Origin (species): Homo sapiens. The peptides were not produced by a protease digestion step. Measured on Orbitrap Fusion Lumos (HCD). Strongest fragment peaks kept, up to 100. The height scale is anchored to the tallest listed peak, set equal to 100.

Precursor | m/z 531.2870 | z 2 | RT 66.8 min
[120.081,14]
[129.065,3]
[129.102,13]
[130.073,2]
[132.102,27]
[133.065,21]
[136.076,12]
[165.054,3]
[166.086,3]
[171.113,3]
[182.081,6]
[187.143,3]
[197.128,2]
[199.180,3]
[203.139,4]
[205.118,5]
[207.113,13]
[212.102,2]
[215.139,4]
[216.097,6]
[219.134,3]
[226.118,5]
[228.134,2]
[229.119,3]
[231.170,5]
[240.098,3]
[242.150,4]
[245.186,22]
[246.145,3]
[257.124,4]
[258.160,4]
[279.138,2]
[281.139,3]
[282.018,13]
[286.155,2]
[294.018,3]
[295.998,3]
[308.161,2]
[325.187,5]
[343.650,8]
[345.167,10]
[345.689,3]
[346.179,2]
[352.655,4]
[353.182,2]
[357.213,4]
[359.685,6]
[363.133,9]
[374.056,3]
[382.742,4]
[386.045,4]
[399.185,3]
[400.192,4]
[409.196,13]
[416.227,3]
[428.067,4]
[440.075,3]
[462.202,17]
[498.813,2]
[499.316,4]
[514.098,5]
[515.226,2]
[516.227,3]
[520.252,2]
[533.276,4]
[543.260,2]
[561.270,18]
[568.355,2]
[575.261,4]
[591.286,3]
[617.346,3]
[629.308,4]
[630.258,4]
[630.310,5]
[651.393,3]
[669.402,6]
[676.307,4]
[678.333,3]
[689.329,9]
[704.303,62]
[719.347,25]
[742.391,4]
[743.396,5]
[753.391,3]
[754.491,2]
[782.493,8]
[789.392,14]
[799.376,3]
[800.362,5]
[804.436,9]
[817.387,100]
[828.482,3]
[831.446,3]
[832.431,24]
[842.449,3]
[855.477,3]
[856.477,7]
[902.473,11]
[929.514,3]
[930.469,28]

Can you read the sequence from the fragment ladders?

With a charge of 2+, the precursor at m/z 531.2870 amounts to 1060.559 Da as a neutral molecule.

b fragments, read from the N-terminus, starting with one proton (1.007):
b2 216.097: +215.090 = a mass that would fit N + T, or Q + S
b3 363.133: +147.036 = M(+15.99)
b4 462.202: +99.069 = V
b5 561.270: +99.068 = V
b6 689.329: +128.059 = Q
b7 817.387: +128.058 = Q
b8 930.469: +113.082 = L/I
Difference between MH+ less water and the last b ion: 113.09 = L/I

Combined: [215.090]M(+15.99)VVQQLL. These steps give only the mass of each gap. L is written for L/I.

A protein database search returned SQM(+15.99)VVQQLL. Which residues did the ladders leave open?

- SQ: calculated 215.091, observed 215.090
Total: 1060.559 Da calculated, 1060.559 Da from the precursor.

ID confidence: 99%
Peak labels:
- y1, 132.102
- b2, 216.097
- y2, 245.186
- internal-M(+15.99)VV, 346.179
- b3, 363.133
- b4, 462.202
- a5, 533.276
- b5-H2O, 543.260
- b5, 561.270
- b6, 689.329
- b7-CH4SO, 753.391
- a7, 789.392
- b7-H2O, 799.376
- b7-NH3, 800.362
- b7, 817.387
- a8, 902.473
- b8, 930.469